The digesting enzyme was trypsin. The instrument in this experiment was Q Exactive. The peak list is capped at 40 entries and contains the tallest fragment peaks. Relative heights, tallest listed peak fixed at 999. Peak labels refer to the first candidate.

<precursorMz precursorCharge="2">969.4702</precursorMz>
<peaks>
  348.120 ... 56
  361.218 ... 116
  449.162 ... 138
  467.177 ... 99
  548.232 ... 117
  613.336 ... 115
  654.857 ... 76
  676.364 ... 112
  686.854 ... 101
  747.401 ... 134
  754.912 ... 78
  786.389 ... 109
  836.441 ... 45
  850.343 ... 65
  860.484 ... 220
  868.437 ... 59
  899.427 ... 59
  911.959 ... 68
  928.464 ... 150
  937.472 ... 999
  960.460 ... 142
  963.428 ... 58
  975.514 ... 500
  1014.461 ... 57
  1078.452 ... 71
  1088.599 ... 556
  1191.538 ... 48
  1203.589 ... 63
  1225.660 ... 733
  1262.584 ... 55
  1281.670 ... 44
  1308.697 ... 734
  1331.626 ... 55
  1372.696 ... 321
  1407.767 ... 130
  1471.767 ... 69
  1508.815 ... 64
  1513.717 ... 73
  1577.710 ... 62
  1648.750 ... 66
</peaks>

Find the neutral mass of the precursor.
Mass (neutral) 1936.926 Da, computed as (m/z − 1.00728) × 2.

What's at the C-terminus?
Arginine, symbol R.

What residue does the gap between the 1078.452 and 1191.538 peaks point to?
A difference of 113.086 is observed; it matches leucine or isoleucine (L/I), residue mass 113.084.

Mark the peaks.
ion	m/z
y(3)	361.218
y(6)	676.364
y(7)	747.401
y(8)	860.484
y(9)	975.514
y(10)	1088.599
y(11)	1225.660
y(11)²⁺	613.336
y(12)	1372.696
y(12)²⁺	686.854
y(13)	1471.767
y(15)²⁺	868.437
y(16)²⁺	911.959
b(4)	467.177
b(7)	850.343
b(8)	963.428
b(9)	1078.452
b(10)	1191.538
b(11)	1262.584
b(14)	1577.710
y(12)-CH4SO	1308.697
y(13)-CH4SO	1407.767
y(14)-CH4SO	1508.815
y(15)-CH4SO²⁺	836.441
b(3)-H2O	348.120
b(4)-H2O	449.162
b(5)-H2O	548.232
b(8)-CH4SO	899.427
b(9)-CH4SO	1014.461
b(14)-CH4SO	1513.717
parent-CH4SO²⁺	937.472
parent-H2O²⁺	960.460

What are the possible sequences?
DSYTVM[Oxidation]HLDLASLDSVR
Estimated probability: 99%

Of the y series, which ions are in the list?
y3, y6, y7, y8, y9, y10, y11, y12, y13, y15 and y16.

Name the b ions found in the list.
b4, b7, b8, b9, b10, b11 and b14.